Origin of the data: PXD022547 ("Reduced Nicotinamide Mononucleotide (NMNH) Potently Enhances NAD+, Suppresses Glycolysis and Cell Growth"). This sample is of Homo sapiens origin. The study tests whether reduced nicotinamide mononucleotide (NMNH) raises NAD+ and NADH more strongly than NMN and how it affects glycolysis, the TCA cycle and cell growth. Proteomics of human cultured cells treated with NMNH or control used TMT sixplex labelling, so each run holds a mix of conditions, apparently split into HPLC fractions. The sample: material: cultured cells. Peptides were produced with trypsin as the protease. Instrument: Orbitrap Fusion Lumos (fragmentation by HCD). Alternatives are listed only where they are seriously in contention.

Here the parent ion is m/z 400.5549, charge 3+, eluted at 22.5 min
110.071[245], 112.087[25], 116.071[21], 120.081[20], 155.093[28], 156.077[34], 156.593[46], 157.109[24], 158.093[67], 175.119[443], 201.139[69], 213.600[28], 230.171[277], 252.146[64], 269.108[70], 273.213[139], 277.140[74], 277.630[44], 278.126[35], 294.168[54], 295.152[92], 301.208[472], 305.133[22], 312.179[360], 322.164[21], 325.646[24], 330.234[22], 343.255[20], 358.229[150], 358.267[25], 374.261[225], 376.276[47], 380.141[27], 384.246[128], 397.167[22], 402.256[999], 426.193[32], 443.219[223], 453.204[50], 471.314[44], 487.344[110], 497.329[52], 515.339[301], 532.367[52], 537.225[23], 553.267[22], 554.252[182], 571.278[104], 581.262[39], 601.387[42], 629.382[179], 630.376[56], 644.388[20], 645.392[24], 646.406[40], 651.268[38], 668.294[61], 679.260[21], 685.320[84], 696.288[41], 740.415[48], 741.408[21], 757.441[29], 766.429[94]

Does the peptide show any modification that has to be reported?
Yes. On the peptide: a TMT 6/10/11-plex tag on the N-terminus.

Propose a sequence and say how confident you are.
[TMT6plex]-ATLNQMHR
Probability: 0.99

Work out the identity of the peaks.
mz,ion
110.071,imm(H)
112.087,imm(R-NH3)
156.593,y2++
157.109,y1-H2O+
158.093,y1-NH3+
175.119,y1+
213.600,y3-NH3++
230.171,intact tag
269.108,MH internal
273.213,a1+
277.630,y4-NH3++
294.168,y2-H2O+
295.152,y2-NH3+
301.208,b1+
312.179,y2+
374.261,a2+
384.246,b2-H2O+
397.167,QMH internal
402.256,b2+
426.193,y3-NH3+
443.219,y3+
487.344,a3+
497.329,b3-H2O+
515.339,b3+
553.267,y4-H2O+
554.252,y4-NH3+
571.278,y4+
601.387,a4+
629.382,b4+
668.294,y5-NH3+
685.320,y5+
740.415,b5-NH3+
757.441,b5+

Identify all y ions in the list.
y1, y2, y3, y4 and y5.

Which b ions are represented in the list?
b1, b2, b3, b4 and b5.

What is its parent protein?
Small ribosomal subunit protein uS12m (MRPS12, O15235), residues 31 to 38.